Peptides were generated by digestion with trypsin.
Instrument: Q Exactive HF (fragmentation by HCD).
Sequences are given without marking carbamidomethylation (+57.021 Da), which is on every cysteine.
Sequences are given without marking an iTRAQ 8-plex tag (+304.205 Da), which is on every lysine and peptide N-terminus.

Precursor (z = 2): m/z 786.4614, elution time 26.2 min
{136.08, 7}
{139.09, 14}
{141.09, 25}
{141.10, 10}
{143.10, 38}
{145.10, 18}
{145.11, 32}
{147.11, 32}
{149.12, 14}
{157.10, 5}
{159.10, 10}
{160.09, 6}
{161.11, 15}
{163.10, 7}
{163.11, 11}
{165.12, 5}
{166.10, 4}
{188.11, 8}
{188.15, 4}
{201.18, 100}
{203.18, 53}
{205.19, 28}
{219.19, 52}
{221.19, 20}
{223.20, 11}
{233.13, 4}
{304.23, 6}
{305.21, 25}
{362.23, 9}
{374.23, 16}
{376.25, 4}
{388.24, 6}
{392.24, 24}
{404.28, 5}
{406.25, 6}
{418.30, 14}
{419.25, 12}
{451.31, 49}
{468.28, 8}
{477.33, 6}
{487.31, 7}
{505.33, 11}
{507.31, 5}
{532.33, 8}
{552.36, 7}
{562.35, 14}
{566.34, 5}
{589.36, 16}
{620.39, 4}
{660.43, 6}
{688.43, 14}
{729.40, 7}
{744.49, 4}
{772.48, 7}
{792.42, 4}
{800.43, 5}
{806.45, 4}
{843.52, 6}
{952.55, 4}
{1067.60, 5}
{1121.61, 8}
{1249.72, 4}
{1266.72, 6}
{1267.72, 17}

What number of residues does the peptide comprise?
It contains 9 residues.

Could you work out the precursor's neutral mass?
Neutral mass: 1570.908 Da; formula: (m/z − 1.00728) × 2.

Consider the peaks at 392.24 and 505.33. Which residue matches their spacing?
Gap 113.09: leucine or isoleucine (L/I), residue mass 113.08.

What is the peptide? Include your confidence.
SLGPLAYDK
Conf.: 0.99

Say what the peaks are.
m/z 451.31: y1+
m/z 566.34: y2+
m/z 729.40: y3+
m/z 800.43: y4+
m/z 1067.60: y7+
m/z 392.24: b1+
m/z 505.33: b2+
m/z 562.35: b3+
m/z 772.48: b5+
m/z 843.52: b6+
m/z 1121.61: b8+
m/z 487.31: b2-H2O+
m/z 477.33: a2+
m/z 744.49: a5+
m/z 136.08: Imm-Y
m/z 305.21: intact tag

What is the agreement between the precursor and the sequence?
Since the calculated m/z is 786.4663, the error works out to -6.2 ppm.

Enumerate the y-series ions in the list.
y1, y2, y3, y4 and y7.

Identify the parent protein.
ATP-dependent zinc metalloprotease FtsH (ftsH, B0JLZ6), residues 566 to 574.

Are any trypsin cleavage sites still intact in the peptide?
Zero missed sites.